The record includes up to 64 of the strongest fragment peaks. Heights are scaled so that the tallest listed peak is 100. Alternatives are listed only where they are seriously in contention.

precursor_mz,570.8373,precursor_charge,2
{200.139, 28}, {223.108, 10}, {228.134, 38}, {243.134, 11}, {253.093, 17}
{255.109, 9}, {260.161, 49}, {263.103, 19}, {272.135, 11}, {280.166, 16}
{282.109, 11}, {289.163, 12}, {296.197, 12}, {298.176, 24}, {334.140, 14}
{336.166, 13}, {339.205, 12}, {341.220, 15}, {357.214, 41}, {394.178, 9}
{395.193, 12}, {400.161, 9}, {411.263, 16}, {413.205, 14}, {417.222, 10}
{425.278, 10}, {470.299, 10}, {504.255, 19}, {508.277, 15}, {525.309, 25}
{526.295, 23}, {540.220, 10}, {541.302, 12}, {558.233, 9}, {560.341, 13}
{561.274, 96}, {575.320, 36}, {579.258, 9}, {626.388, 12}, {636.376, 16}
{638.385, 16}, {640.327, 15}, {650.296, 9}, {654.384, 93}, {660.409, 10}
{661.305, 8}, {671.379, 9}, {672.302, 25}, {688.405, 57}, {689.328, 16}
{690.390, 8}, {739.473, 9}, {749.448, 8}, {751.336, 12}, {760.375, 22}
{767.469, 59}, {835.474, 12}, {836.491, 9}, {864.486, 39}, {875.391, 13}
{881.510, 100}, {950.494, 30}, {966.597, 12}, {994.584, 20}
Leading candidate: KLDPSLLNIQ (99%)
Mods: none; Molecular formula: C51H89N13O16; Monoisotopic mass: 1139.6550 Da; Bond coverage: 5 of 9; Source protein: Arylphorin (LOC113516268, Q24995); Observed mass: 1139.660 Da; Peptide ends: one end was not made by the enzyme; Order not fixed by the main ion series: K1-D3, P4-S5, I9-Q10
Annotation:
243.13 y2-NH3
260.16 y2
280.17 int. PSL-H2O
298.18 int. PSL
339.21 b3-H2O
341.22 int. LLN
357.21 b3
411.26 int. PSLL
413.21 int. LDPS
541.30 b5
626.39 a6
636.38 b6-H2O
638.39 int. PSLLNI
654.38 b6
739.47 a7
767.47 b7
864.49 b8-NH3
881.51 b8

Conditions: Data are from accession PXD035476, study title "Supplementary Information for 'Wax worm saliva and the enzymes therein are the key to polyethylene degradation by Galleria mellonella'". Taxonomy: Galleria mellonella. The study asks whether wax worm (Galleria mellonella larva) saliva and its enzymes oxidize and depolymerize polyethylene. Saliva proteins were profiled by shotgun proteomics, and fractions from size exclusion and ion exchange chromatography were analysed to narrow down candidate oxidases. Recorded for this sample: material: saliva; time: larva; medium: beeswax. The protein sample was treated with trypsin for digestion. What were the spectra measured on? Q Exactive HF.